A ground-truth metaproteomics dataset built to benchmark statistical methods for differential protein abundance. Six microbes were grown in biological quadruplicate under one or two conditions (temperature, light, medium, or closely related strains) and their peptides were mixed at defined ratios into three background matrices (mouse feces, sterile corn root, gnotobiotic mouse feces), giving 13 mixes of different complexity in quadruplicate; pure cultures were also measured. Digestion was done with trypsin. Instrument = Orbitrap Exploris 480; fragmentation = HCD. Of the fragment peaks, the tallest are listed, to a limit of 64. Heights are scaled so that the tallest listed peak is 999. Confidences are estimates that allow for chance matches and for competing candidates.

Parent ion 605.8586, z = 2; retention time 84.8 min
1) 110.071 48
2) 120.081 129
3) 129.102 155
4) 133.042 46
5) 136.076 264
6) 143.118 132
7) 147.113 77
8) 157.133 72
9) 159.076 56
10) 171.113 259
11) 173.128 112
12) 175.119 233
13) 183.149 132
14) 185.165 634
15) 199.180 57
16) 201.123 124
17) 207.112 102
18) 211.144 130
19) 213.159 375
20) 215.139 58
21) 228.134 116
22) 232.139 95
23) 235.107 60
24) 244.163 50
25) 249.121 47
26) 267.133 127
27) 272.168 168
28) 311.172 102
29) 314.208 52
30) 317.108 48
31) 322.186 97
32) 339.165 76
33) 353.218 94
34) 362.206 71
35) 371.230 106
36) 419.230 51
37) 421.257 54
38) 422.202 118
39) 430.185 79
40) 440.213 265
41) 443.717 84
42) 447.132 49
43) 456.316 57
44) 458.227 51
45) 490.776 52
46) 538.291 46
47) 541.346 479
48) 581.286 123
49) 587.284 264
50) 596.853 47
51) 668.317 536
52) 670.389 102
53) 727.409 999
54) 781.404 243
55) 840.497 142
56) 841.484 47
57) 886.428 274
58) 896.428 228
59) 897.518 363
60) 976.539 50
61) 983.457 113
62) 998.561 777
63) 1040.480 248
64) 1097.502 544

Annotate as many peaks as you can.
175.12: y1 +R
232.14: y2 +G
541.35: y5 +PLV
727.41: y7 +GE
840.50: y8 +I
897.52: y9 +G
998.56: y10 +T
213.16: b2 +LV
314.21: b3 +T
371.23: b4 +G
490.78: y10-H2O^2
353.22: b4-H2O
185.17: a2
596.85: precursor-H2O^2
159.08: internal-TG
173.13: internal-VT-CO
183.15: internal-PL-CO
201.12: internal-VT
211.14: internal-PL

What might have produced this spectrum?
LVTGIGEPLVGR (firm)
Another precursor seems to contribute: LGGSDLSC(+57.02)VFR [z=2] - b2 171.11, b3 228.13, y2 322.19, y3 421.26, y4 581.29, y5 668.32, y6 781.40, y7 896.43, y8 983.46, y9 1040.48, y10 1097.50